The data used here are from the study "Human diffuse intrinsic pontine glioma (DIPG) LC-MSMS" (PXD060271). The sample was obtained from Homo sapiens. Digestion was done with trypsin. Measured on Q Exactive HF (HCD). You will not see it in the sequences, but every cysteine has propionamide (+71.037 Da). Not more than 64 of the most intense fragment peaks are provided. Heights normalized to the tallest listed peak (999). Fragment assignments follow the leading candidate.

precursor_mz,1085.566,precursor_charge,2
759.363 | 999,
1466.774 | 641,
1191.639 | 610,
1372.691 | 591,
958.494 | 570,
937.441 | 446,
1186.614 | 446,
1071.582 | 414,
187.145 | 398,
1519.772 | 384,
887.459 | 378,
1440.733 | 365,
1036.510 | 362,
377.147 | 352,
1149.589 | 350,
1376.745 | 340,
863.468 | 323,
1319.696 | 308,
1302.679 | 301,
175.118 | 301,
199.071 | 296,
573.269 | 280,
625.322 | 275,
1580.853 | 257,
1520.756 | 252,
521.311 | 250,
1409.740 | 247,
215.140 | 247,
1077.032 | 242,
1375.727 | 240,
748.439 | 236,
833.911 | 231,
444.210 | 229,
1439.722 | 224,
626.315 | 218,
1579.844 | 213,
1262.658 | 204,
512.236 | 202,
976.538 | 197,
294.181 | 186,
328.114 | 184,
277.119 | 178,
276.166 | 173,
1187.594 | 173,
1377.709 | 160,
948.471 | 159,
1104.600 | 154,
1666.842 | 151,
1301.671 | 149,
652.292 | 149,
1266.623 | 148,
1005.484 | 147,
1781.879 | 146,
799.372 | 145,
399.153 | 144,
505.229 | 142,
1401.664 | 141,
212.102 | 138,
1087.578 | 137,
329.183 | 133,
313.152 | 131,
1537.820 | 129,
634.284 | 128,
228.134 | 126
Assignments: 294.181 y2, 521.311 y4, 748.439 y6, 863.468 y7, 976.538 y8, 1104.600 y9, 1191.639 y10, 1319.696 y11, 1466.774 y12, 1579.844 y13, 215.140 b2, 329.183 b3, 444.210 b4, 1087.578 y9-17, 1301.671 y11-18, 1302.679 y11-17, 573.269 b5-18, 187.145 a2, 1077.032 precursor-17^2, 377.147 int. NDF, 1580.853 y13 M+1
Possible identities:
1. TINDFLFQSQIDNINLFK, 99%
Modified residues: none; Theoretical neutral mass: 2169.1106 Da; Explained intensity: 34%; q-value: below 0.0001; Residues the ladder does not order: T1-I2, N13-I14, N15-L16, F17-K18